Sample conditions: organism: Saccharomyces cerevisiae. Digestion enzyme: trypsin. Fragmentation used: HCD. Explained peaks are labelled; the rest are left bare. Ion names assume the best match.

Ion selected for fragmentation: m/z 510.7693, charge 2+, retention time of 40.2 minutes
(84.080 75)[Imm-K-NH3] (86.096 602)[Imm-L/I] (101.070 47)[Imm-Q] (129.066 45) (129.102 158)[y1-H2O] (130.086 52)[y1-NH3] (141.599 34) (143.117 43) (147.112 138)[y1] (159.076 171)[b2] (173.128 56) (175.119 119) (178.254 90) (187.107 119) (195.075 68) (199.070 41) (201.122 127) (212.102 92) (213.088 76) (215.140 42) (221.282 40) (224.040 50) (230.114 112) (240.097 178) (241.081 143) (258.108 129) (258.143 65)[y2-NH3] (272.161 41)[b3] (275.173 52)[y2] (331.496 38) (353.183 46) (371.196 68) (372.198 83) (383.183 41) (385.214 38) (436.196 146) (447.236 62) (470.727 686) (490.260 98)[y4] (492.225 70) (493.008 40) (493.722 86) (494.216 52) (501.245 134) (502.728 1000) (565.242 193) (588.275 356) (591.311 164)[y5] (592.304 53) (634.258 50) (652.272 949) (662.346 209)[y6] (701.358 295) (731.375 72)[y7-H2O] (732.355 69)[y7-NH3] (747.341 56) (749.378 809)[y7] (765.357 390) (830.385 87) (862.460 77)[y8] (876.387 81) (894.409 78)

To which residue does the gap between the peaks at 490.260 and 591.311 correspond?
Delta = 101.051; match: threonine (T) (residue mass 101.048).

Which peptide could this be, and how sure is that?
TGISATSQQK
How sure: 0.99
Probable second peptide in the scan: QEISEM(+15.99)NR (2+, m/z 511.73): y1 175.119, b2 258.108, y3 436.196, y4 565.242, y5 652.272, y6 765.357